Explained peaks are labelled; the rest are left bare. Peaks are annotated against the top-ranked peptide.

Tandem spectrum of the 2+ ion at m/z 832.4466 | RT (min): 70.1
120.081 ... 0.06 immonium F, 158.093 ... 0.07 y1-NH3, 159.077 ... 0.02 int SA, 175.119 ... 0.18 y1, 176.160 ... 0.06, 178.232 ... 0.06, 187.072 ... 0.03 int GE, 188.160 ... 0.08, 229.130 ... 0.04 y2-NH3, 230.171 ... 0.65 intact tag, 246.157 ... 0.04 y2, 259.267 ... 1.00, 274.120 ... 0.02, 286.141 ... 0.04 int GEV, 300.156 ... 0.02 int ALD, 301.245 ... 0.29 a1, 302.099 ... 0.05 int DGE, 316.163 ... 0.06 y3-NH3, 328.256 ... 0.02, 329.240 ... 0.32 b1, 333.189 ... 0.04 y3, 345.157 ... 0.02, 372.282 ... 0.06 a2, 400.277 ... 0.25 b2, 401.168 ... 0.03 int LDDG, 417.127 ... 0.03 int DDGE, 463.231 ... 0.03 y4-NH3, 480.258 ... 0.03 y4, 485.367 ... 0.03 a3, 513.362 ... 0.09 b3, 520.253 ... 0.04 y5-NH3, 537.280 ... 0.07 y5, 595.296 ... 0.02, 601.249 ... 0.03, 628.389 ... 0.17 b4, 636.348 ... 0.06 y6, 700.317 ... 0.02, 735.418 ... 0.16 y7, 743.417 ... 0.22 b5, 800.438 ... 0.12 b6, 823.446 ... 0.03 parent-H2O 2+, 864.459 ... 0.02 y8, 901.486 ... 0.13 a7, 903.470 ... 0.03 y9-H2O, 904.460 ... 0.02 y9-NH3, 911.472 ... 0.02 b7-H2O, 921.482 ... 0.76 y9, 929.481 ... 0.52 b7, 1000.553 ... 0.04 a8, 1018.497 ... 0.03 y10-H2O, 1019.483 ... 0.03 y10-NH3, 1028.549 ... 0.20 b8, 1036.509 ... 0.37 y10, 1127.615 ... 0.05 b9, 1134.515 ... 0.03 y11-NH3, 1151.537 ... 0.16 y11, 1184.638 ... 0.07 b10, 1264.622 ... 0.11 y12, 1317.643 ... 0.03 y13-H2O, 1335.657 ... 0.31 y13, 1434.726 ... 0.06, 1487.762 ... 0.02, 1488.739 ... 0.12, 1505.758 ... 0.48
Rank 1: (tmt)-VALDDGEVVGFSAR
ID confidence: high
Error: +0.4 ppm
Share of listed intensity explained: 75%
Bonds covered: 13 of 13
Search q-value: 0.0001
Observed mass: 1662.879 Da
Stretches of unproven order: none

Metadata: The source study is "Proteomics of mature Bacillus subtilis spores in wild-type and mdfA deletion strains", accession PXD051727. The sample was taken from Bacillus subtilis PY79. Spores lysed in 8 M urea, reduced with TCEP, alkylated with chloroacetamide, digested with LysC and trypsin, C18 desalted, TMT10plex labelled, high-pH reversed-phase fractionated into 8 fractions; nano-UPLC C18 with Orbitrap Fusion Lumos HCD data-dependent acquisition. Experimental condition: strain: PY79; material: mature spores; extract: high pH reversed-phase peptide fraction; fraction: 3. The digestion used trypsin.